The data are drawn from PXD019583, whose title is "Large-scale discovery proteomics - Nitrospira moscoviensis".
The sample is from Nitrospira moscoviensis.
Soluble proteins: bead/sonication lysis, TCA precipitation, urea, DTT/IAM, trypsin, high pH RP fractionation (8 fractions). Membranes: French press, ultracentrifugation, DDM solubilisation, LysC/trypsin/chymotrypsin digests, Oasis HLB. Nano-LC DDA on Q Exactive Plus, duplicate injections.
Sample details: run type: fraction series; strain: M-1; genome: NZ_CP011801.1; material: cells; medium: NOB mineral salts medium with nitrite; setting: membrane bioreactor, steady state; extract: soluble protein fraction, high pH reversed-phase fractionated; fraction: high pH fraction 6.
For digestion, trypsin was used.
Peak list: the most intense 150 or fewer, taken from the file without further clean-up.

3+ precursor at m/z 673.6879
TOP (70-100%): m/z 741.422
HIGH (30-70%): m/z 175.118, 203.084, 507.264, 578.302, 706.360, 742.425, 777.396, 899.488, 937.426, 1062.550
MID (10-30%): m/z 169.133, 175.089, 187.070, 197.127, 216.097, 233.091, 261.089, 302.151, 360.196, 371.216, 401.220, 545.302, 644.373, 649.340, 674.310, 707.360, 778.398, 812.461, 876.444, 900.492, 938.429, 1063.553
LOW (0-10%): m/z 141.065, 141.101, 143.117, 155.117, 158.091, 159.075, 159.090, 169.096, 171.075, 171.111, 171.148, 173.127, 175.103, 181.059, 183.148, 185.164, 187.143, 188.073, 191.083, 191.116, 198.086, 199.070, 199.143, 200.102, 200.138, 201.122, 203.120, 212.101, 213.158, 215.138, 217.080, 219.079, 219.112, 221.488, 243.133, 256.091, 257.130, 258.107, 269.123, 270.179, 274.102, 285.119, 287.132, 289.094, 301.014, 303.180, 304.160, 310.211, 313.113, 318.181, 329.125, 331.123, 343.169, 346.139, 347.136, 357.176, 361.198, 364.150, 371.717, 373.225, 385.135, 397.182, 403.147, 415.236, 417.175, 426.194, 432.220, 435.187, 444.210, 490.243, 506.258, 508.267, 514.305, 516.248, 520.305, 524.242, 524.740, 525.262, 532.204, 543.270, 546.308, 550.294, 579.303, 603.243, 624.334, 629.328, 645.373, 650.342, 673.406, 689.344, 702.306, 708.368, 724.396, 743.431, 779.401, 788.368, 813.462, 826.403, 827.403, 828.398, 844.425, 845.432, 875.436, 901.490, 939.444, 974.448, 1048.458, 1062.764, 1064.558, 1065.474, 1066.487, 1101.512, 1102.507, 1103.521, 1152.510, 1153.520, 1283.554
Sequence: MAVVLDNTIYSAPVIQER
Confidence: 99%
Mods: none
Monoisotopic mass: 2018.0507 Da
Matched intensity: 41%
Backbone bonds with an ion: 15 of 17
Precursor neutral mass: 2018.042 Da
Residues the ladder does not order: M1-A2, N7-T8
Explained peaks:
y1: 175.118
y2: 304.160
y3: 432.220
y4: 545.302
y5: 644.373
y6: 741.422
y6++: 371.216
y7: 812.461
y8: 899.488
y9: 1062.550
b2: 203.084
b3: 302.151
b4: 401.220
b5: 514.305
b6: 629.328
b8: 844.425
y1-NH3: 158.091
y2-NH3: 287.132
y6-NH3: 724.396
b8-H2O: 826.403
a2: 175.089
a4: 373.225
internal AVV: 270.179
internal PVI: 310.211
internal DNT-H2O: 313.113
internal DNT: 331.123
internal LDNT: 444.210
y6++ 13C: 371.717
y4 13C: 546.308
y5 13C: 645.373
y6 13C: 742.425
y6 13C2: 743.431
y7 13C: 813.462
b8-H2O 13C: 827.403
b8 13C: 845.432
y8 13C: 900.492
y8 13C2: 901.490
y9 13C: 1063.553
y9 13C2: 1064.558